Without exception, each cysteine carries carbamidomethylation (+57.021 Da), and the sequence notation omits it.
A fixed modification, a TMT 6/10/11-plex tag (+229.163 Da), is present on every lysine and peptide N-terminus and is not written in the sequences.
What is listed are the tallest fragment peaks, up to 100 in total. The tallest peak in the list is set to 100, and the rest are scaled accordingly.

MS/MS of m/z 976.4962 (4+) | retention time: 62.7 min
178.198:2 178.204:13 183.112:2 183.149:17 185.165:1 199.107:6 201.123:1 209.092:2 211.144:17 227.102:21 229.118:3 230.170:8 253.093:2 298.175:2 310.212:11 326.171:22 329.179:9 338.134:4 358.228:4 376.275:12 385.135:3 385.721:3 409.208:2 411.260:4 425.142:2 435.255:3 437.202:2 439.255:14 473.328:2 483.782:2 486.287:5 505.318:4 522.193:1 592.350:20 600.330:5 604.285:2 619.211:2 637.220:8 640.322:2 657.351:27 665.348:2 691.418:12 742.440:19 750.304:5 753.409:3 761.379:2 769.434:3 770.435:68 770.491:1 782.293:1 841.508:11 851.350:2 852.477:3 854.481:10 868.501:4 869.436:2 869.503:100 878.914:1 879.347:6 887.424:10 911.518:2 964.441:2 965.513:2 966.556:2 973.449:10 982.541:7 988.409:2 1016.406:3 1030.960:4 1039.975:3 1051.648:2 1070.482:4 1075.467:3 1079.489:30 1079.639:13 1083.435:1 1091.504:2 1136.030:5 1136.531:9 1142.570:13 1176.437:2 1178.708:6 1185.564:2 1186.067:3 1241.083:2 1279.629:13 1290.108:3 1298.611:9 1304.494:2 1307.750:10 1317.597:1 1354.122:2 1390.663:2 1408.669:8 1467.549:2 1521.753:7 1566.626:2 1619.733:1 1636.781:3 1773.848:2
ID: QQNGLVPIVEPEVLPDGDHDLEHCQYVSEK - 99%
Mods: only the fixed ones
Molecular formula: C165[13C]8H270N42[15N]2O56S
Monoisotopic mass: 3901.9562 Da
Backbone bonds with an ion: 27 of 29
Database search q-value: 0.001
From protein: Fructose-bisphosphate aldolase B (Aldob, Q91Y97)
Stretches of unproven order: P11-E12, G17-D18
Peak identities:
183.15,int. PI-CO
199.11,int. EP-CO
201.12,int. VE-CO
209.09,int. EP-H2O
211.14,int. PI
227.10,int. EP
229.12,int. VE
230.17,tag ion
253.09,int. DH
310.21,int. LVP
326.17,int. VEP
358.23,b1
376.28,y1
385.14,int. PDGD
425.14,int. DGDH
439.26,int. PIVE
486.29,b2
505.32,y2
522.19,int. PDGDH
592.35,y3
600.33,b3
637.22,int. PDGDHD
640.32,y8 2+
657.35,b4
665.35,int. PIVEPE
691.42,y4
742.44,a5
753.41,b5-NH3
761.38,y10 2+
770.44,b5
841.51,a6
852.48,b6-NH3
854.48,y5
869.50,b6
878.91,y12-NH3 2+
887.42,y12 2+
964.44,y14-H2O 2+
965.51,y6-NH3
966.56,b7
973.45,y14 2+
982.54,y6
1030.96,y15 2+
1051.65,a8
1070.48,y16-H2O 2+
1079.49,y16 2+
1079.64,b8
1136.03,y17 2+
1136.53,y17 2+ 13C
1142.57,y7
1178.71,b9
1185.56,y18 2+
1186.07,y18 2+ 13C
1241.08,y19-H2O 2+
1279.63,y8
1290.11,y20-NH3 2+
1298.61,y20 2+
1307.75,b10
1354.12,y21-H2O 2+
1390.66,y9-H2O
1408.67,y9
1521.75,y10
1636.78,y11
1773.85,y12

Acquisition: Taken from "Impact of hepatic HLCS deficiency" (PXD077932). In terms of species, the sample is from Mus musculus. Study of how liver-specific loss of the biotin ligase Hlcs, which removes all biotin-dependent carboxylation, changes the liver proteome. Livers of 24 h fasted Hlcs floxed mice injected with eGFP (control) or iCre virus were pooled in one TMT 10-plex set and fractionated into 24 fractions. Recorded for this sample: run type: fraction series; material: liver; genotype: Hlcs floxed; time: 24 h fasted; tmt mix: eGFP-injected control and iCre-injected Hlcs liver knockout; fraction: 18. Protein cleavage by trypsin. Recorded with HCD fragmentation (instrument: Orbitrap Fusion Lumos).